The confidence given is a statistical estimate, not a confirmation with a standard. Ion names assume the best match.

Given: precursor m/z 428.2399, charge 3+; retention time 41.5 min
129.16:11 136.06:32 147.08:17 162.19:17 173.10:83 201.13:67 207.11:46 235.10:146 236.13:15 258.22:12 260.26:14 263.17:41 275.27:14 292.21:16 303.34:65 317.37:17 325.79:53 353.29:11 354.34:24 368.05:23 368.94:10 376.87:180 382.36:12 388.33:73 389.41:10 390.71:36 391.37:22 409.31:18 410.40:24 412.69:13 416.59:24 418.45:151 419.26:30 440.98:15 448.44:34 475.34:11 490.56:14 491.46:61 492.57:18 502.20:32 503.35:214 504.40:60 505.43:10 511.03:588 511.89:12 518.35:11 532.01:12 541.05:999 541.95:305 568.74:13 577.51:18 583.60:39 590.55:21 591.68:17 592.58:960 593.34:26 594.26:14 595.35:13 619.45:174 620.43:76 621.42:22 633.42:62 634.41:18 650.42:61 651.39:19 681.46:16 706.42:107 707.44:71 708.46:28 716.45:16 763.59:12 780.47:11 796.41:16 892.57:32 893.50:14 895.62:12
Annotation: y3 388.33, y4 503.35, y5 650.42, y5++ 325.79, y7 892.57, y8++ 511.03, y9++ 592.58, b2 263.17, b3 391.37, b5 633.42, b6++ 390.71, b7++ 448.44, a2 235.10, immonium Y 136.06, y3 isotope 389.41, y4 isotope 504.40, b5 isotope 634.41, y5 isotope 651.39, y7 isotope 893.50
Putative peptide: VYKELFDIQK [99%]
Formula: C61H95N13O17
Precursor mass error: +0.8 ppm
Matched intensity: 44%
Backbone bonds with an ion: 6 of 9
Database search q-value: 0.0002
Measured neutral mass: 1281.698 Da

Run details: Differential ultracentrifugation (10 000 S and 100 S), protein extraction, SDS-PAGE with 10 slices per lane, in-gel trypsin digestion, C18 ZipTip cleanup, Easy-nLC II nano-HPLC with LTQ Orbitrap Velos MS/MS. Recorded for this sample: run type: fraction series; organism: Methanosaeta and Candidatus Velamenicoccus archaeovorus (enrichment culture); material: cells; medium: methanogenic medium with limonene as carbon source; extract: 10 000 S pellet (10kS cells); fraction: gel slice 04. Peptides were produced with trypsin as the protease. Measured on LTQ Orbitrap Velos (CID). The fragment scans are low resolution (about ±0.5 m/z).